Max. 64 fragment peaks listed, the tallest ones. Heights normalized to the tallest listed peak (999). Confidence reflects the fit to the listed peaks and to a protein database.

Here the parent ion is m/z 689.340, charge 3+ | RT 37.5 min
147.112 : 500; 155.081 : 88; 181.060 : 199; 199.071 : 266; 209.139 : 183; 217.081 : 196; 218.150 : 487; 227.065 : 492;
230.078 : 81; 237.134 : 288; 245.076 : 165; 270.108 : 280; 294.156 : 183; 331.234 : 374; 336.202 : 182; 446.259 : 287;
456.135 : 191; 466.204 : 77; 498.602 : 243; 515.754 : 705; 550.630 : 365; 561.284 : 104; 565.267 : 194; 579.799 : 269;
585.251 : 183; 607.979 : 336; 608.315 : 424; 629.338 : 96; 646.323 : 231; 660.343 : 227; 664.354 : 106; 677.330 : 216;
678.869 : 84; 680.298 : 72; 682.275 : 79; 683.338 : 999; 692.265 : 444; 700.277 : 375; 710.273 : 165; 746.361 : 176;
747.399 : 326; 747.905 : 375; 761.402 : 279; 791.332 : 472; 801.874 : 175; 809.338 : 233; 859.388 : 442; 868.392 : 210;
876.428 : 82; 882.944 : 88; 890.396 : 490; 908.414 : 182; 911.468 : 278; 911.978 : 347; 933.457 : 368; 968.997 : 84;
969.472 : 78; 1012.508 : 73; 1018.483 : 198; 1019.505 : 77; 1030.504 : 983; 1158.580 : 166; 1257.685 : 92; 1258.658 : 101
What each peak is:
- 147.112: y1
- 218.150: y2
- 331.234: y3
- 446.259: y4
- 561.284: y5
- 761.402: y7
- 876.428: y8
- 933.457: y9
- 1030.504: y10
- 515.754: y10^2
- 579.799: y11^2
- 629.338: y12^2
- 678.869: y13^2
- 747.399: y14^2
- 911.468: y18^2
- 607.979: y18^3
- 646.323: y19^3
- 245.076: b2
- 710.273: b7
- 809.338: b8
- 908.414: b9
- 868.392: b17^2
- 227.065: b2-H2O
- 456.135: b5-H2O
- 692.265: b7-H2O
- 791.332: b8-H2O
- 890.396: b9-H2O
- 1018.483: b10-H2O
- 801.874: b16-H2O^2
- 217.081: a2
- 682.275: a7
- 683.338: parent-H2O^3
- 155.081: internal PG
- 209.139: internal VH-CO
- 230.078: internal GN(+0.98)G
- 237.134: internal VH
- 270.108: internal PGD
- 294.156: internal GVH
- 336.202: internal VHV
- 585.251: internal PGDTVN(+0.98)
- 608.315: y18^3 M+1
- 747.905: y14^2 M+1
- 911.978: y18^2 M+1
Hits:
- EDGN(+0.98)GVHVVKPGDTVN(+0.98)DIAK [0.95]
Calculated monoisotopic mass: 2064.9964 Da
Matched intensity: 78%
Cleavages seen: 15 of 19
Species: Staphylococcus aureus
Measured neutral mass: 2064.998 Da
Residues the ladder does not order: G3-V6, T14-V15

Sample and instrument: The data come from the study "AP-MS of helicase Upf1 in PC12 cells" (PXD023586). This sample is of Rattus norvegicus origin. The sample: strain: PC12; material: cells; treatment: none (naive); extract: immunoprecipitate, on-bead tryptic digest; mixed pair: Upf1 IP (heavy 18O) and IgG control IP (light 16O). enzyme=trypsin. Instrument: Q Exactive; fragmentation: HCD.